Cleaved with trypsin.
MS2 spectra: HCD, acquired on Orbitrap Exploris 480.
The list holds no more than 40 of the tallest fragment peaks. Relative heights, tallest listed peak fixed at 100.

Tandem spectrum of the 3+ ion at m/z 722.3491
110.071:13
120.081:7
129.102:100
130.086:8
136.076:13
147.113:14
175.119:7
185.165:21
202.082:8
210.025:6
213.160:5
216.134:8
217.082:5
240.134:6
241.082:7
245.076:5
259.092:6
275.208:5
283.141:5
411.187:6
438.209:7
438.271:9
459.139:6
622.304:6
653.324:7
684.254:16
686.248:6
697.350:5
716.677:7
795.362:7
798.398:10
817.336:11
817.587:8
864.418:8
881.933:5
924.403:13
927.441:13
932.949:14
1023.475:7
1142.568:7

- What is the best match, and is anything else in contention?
  NSVHLEDEVSKETSGDYKK
Reliability: high

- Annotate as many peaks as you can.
  y1-H2O+ 129.102
y1+ 147.113
y16++ 932.949
imm. Y 136.076
b8+ 924.403
imm. H 110.071
y8+ 927.441
y7+ 798.398
y3+ 438.271
y1-NH3+ 130.086
SK internal 216.134
b2+ 202.082
y15++ 864.418
b9+ 1023.475
prec-NH3+++ 716.677
y10+ 1142.568
b4+ 438.209
b7+ 795.362
y16+++ 622.304
y6+ 697.350
b3-H2O+ 283.141
y2+ 275.208
ED internal 245.076
ED-CO internal 217.082